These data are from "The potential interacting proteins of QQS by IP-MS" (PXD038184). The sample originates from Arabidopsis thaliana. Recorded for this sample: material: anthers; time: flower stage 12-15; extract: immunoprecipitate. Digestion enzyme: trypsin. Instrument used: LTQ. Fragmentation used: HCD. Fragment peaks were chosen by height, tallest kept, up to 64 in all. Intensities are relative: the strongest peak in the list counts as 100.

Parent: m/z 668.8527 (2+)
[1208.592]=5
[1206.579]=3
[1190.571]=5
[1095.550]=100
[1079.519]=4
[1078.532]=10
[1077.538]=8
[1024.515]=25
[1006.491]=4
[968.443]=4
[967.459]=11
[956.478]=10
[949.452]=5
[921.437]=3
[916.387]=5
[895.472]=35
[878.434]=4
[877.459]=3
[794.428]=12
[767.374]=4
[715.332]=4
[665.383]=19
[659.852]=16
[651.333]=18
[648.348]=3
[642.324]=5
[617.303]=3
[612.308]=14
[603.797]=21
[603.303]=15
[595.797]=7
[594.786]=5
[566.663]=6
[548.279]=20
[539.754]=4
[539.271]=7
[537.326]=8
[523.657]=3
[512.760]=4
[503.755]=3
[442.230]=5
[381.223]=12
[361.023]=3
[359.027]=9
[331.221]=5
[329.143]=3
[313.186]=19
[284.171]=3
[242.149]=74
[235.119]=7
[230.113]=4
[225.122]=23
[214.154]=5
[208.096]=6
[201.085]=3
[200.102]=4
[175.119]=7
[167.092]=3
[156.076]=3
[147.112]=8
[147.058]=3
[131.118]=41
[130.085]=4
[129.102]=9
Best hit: LQAETEQRPHK
Estimated probability: 0.99
Modifications: none | Precursor mass error: +1.0 ppm | Bonds covered: 10 of 10 | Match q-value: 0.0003 | Residues the ladder does not order: none
What each peak is: 147.112: y1; 284.171: y2; 381.223: y3; 537.326: y4; 665.383: y5; 794.428: y6; 895.472: y7; 1024.515: y8; 512.760: y8++; 1095.550: y9; 548.279: y9++; 612.308: y10++; 242.149: b2; 313.186: b3; 442.230: b4; 956.478: b8; 595.797: b10++; 129.102: y1-H2O; 130.085: y1-NH3; 877.459: y7-H2O; 503.755: y8-H2O++; 1077.538: y9-H2O; 1078.532: y9-NH3; 539.271: y9-H2O++; 1206.579: y10-NH3; 603.303: y10-H2O++; 603.797: y10-NH3++; 225.122: b2-NH3; 214.154: a2; 200.102: internal-QA; 201.085: internal-AE; 235.119: internal-PH; 329.143: internal-QAE